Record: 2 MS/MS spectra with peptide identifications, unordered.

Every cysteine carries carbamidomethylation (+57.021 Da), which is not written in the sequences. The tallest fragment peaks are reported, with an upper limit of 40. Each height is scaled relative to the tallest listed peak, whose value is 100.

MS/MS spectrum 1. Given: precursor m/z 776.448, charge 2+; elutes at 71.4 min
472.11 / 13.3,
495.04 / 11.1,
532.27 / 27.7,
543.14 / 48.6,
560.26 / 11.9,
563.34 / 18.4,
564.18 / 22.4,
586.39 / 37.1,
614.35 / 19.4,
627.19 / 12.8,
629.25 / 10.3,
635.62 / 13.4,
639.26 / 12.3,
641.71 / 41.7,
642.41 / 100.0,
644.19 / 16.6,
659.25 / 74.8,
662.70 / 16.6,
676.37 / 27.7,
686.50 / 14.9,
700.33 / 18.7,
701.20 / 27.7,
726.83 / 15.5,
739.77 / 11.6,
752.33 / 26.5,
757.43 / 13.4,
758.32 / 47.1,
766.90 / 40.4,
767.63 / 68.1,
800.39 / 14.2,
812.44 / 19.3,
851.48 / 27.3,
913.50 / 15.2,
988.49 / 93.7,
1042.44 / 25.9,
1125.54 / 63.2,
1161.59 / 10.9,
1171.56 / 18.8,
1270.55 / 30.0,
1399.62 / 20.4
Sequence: VTLLHHVLEEVEK(+6) (very high, 99%)
Bonds covered: 11 of 12 | Protein match: Inverted formin-2 (Inf2, Q0GNC1) | Precursor neutral mass: 1550.881 Da
Labelled peaks:
639.26: y(5)
752.33: y(6)
851.48: y(7)
988.49: y(8)
495.04: y(8)++
1125.54: y(9)
563.34: y(9)++
676.37: y(11)++
726.83: y(12)++
564.18: b(5)
701.20: b(6)
800.39: b(7)
913.50: b(8)
1042.44: b(9)
1171.56: b(10)
586.39: b(10)++
1270.55: b(11)
1399.62: b(12)
700.33: b(12)++
767.63: prec-H2O++

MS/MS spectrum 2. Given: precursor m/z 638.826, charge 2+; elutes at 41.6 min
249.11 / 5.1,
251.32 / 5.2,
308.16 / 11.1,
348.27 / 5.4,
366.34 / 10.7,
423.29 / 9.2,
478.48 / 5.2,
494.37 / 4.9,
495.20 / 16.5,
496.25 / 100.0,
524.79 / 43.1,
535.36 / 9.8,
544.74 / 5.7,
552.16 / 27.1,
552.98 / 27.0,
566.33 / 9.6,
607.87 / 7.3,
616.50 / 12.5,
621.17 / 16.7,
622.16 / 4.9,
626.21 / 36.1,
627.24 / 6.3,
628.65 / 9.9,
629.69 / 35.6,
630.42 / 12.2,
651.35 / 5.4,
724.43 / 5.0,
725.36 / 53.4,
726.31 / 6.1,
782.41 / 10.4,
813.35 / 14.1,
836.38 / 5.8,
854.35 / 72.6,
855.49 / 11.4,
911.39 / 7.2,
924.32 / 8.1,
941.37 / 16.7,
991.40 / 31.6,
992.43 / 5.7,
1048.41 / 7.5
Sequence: TAIHEVMEQGR(+6) (very high, 99%)
Bonds covered: 6 of 10 | Protein match: DNA replication licensing factor MCM3 (Mcm3, P25206) | Precursor neutral mass: 1275.637 Da
Labelled peaks:
366.34: y(3)
495.20: y(4)
626.21: y(5)
725.36: y(6)
854.35: y(7)
991.40: y(8)
496.25: y(8)++
423.29: b(4)
552.16: b(5)
651.35: b(6)
782.41: b(7)
911.39: b(8)
348.27: y(3)-H2O
836.38: y(7)-H2O
629.69: prec-H2O++
627.24: y(5) M+1
726.31: y(6) M+1
855.49: y(7) M+1
992.43: y(8) M+1

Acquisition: Species: Mus musculus. Recorded for this sample: strain: TtT/GF; material: cultured cells; silac mix: vehicle (light) and SB431542 TGFβ receptor I inhibitor (heavy); fraction: fraction 9. The protease used was trypsin. What were the spectra measured on? LTQ Orbitrap. MS2 resolution: low (0.5 m/z tolerance).